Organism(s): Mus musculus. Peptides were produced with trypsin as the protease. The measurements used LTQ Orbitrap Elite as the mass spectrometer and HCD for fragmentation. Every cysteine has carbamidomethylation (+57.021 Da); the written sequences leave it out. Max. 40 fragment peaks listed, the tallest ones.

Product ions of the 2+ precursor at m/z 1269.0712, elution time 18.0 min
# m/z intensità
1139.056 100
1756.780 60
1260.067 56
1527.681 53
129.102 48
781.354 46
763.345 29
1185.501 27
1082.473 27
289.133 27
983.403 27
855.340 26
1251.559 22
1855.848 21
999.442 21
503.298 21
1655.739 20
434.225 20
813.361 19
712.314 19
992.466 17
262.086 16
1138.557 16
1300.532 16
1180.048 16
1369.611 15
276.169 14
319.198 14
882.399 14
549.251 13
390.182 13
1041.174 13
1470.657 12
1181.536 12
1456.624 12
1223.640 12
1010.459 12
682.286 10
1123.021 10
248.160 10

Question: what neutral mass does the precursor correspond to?
Subtract 1.00728 from the m/z and multiply the result by 2: 2536.128 Da.

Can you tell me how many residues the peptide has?
It contains 22 residues.

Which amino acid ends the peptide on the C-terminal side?
That is cysteine (C).

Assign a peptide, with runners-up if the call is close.
1) EYTCKVTQGTTSVVQSFNRGDC - 99%

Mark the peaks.
* 1756.780 = y16
* 1260.067 = p-H2O++
* 1527.681 = y14
* 781.354 = b6
* 763.345 = b6-H2O
* 1082.473 = y9
* 289.133 = internal-CK
* 983.403 = y8
* 855.340 = y7
* 1251.559 = b11-H2O
* 1855.848 = y17
* 1655.739 = y15
* 992.466 = y18++
* 262.086 = internal-TC
* 1180.048 = b21++
* 1369.611 = y12
* 882.399 = b7
* 390.182 = internal-TCK
* 1470.657 = y13
* 1181.536 = y10
* 1010.459 = b8
* 682.286 = b5
* 1123.021 = y20++
Probable second peptide in the scan: VFKQYANDNGVDGEWTYDDATK (2+, m/z 1268.57): y2 248.160, y3 319.198, y4 434.225, b4 503.298, y5 549.251, y6 712.314, y7 813.361, y8 999.442, y10 1185.501, y11 1300.532, y13 1456.624